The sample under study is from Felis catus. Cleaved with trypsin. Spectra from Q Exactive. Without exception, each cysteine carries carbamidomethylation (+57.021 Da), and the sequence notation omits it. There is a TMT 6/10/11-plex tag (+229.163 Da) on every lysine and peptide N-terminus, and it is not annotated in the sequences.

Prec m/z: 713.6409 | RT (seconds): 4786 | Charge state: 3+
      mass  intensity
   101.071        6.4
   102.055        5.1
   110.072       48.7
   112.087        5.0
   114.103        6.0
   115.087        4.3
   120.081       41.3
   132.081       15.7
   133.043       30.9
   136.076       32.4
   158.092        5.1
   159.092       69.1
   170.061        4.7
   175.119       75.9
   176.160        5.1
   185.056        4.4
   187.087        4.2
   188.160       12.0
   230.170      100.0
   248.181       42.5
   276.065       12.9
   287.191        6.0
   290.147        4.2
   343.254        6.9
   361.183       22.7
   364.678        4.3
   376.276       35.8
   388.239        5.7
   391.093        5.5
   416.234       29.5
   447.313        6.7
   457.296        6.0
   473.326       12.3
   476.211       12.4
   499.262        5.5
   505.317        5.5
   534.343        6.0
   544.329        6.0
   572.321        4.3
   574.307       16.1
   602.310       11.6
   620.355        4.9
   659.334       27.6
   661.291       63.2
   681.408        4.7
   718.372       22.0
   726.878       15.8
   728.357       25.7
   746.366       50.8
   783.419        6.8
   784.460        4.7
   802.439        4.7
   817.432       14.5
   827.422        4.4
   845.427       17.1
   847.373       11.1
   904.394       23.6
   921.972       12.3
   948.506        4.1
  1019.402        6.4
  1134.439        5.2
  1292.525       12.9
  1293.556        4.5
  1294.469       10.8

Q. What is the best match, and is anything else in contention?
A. GEWGSVCDDGWGQDADR (high)

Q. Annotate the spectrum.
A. whole tag at 230.170; y1 at 175.119; imm(W) at 159.092; y6 at 661.291; b5 at 746.366; imm(C(cam)) at 133.043; b2 at 416.234; b4 at 659.334; b5-18 at 728.357; y8 at 904.394; y3 at 361.183; a5 at 718.372; b6 at 845.427; internal-CD at 276.065; b10 at 1292.525; y4 at 476.211; b3 at 602.310; y7 at 847.373; y11 at 1294.469; imm(Q) at 101.071; y9 at 1019.402; b1 at 287.191; a2 at 388.239; internal-CDD at 391.093; y10 at 1134.439; imm(E) at 102.055; y1-17 at 158.092; imm(R-17) at 112.087; b6-18 at 827.422; y2 at 290.147

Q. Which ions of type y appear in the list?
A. y1, y2, y3, y4, y6, y7, y8, y9, y10 and y11.

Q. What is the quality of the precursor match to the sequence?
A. Theory gives m/z 713.6394; the error is then +2.2 ppm.

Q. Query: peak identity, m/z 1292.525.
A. The peak at m/z 1292.525 comes from b10, that is, the first 10 residues (GEWGSVCDDG), charge 1+.

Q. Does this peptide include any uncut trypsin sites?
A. Missed sites: 0.